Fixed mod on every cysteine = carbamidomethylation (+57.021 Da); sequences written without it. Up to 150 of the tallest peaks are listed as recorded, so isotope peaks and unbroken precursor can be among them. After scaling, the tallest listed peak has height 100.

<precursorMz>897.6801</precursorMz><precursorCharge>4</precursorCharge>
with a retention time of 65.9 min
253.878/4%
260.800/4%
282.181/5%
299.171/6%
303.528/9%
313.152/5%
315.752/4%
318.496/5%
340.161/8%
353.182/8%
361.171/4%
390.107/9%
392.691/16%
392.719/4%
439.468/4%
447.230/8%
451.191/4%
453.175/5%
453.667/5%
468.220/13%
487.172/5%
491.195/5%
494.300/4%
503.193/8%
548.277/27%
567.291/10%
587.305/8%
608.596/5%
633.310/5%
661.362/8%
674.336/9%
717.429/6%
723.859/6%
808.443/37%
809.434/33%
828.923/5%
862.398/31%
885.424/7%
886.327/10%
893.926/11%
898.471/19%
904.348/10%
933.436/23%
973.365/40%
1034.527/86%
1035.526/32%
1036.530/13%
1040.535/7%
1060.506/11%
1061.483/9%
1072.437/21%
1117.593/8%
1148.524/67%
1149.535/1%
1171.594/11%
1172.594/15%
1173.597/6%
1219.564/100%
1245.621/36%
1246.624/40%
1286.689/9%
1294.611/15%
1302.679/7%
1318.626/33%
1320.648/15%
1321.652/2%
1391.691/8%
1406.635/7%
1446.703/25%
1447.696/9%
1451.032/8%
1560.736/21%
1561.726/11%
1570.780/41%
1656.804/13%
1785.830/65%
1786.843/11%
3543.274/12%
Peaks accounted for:
1219.564 → y12+
1148.524 → y11+
1785.830 → y17+
973.365 → b10-H2O+
1318.626 → y13+
862.398 → y8+
1446.703 → y14+
933.436 → y9+
1560.736 → y15+
1072.437 → b11-H2O+
468.220 → PQNQ internal
1656.804 → y33++
1786.843 → y17+ isotope
567.291 → PQNQV internal
886.327 → b9-H2O+
904.348 → b9+
390.107 → b3+
674.336 → y6+
1061.483 → y10+
1447.696 → y14+ isotope
340.161 → PQN internal
503.193 → b4+
587.305 → y5+
299.171 → GLQ internal
723.859 → y14++
1149.535 → y11+ isotope
Suggested sequence: CDNLSADGASVIGLQMGLPQNQVASQAGMSFGAHR
Estimated confidence: 0.90
Mods: only the fixed ones | Theoretical neutral mass: 3586.6715 Da | Intensity explained: 46% | Cleavages seen: 15 of 34 | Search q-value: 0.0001 | Residues the ladder does not order: C1-D2, S5-A9, S10-L18, P19-Q20, G28-M29, F31-R35

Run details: Organism: Schistosoma mansoni. The peptides result from digestion with trypsin.